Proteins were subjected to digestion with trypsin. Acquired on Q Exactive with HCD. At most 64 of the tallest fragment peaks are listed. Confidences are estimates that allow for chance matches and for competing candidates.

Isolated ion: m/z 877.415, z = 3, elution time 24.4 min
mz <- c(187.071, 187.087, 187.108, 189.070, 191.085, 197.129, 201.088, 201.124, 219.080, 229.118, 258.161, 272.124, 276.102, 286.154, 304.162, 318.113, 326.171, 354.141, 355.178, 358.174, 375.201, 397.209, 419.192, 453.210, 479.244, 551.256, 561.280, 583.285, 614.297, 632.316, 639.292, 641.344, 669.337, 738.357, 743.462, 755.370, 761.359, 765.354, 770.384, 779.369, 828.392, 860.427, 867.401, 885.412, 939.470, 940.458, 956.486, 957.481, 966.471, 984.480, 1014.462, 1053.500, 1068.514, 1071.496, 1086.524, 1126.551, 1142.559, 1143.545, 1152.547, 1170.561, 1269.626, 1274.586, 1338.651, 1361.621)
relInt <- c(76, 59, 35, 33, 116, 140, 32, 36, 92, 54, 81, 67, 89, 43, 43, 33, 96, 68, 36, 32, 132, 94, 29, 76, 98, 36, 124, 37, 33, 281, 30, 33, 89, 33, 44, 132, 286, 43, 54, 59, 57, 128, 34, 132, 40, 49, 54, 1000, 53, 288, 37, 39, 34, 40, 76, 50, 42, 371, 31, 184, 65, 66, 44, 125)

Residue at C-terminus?
Arginine [R].

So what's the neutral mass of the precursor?
It is 2629.223 Da, since (m/z − 1.00728) × 3 gives that value.

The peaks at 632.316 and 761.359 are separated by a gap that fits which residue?
The observed gap, 129.043, agrees with the residue mass of glutamate (E), 129.043.

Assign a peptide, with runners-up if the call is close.
GVDFIHTDVWVSMGEPVEAWAER
Est. probability: 99%

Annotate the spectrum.
ion	m/z
y2	304.162
y3	375.201
y4	561.280
y5	632.316
y6	761.359
y7	860.427
y8	957.481
y8^2	479.244
y9	1086.524
y10	1143.545
y11	1274.586
y12	1361.621
b3	272.124
b4	419.192
b6	669.337
b7	770.384
b8	885.412
b9	984.480
b10	1170.561
b11	1269.626
y2-H2O	286.154
y3-NH3	358.174
y8-H2O	939.470
y8-NH3	940.458
y9-H2O	1068.514
b8-H2O	867.401
b9-H2O	966.471
b10-H2O	1152.547
b12-H2O	1338.651
a6	641.344
a9	956.486
a10	1142.559
int. GE	187.071
int. VS	187.108
int. MG	189.070
int. SM-CO	191.085
int. PV	197.129
int. EA	201.088
int. VE-CO	201.124
int. SM	219.080
int. VE	229.118
int. SMG	276.102
int. MGE	318.113
int. EPV	326.171
int. HTD	354.141
int. PVEA	397.209
int. HTDV	453.210
int. PVEAW	583.285

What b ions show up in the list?
b3, b4, b6, b7, b8, b9, b10 and b11.